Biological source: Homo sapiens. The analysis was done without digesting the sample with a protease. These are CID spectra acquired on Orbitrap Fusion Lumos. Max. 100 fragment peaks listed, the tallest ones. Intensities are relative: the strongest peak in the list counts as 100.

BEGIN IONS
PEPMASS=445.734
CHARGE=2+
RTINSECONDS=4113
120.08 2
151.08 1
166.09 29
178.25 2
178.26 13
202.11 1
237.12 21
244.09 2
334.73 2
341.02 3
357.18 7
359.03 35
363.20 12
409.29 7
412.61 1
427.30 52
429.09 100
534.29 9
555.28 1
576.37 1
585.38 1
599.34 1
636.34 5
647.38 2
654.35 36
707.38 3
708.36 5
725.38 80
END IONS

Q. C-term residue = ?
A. The residue is phenylalanine (F).

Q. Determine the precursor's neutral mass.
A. 889.453 Da, from (m/z − 1.00728) × 2.

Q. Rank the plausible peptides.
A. NELPTVAF
Confidence: very high
Competing matches: none in contention

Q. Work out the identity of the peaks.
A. Imm-F 120.08 | y1 166.09 | y2 237.12 | b2 244.09 | b3 357.18 | y5 534.29 | b5 555.28 | b6-H2O 636.34 | y6 647.38 | b6 654.35 | b7-H2O 707.38 | b7-NH3 708.36 | b7 725.38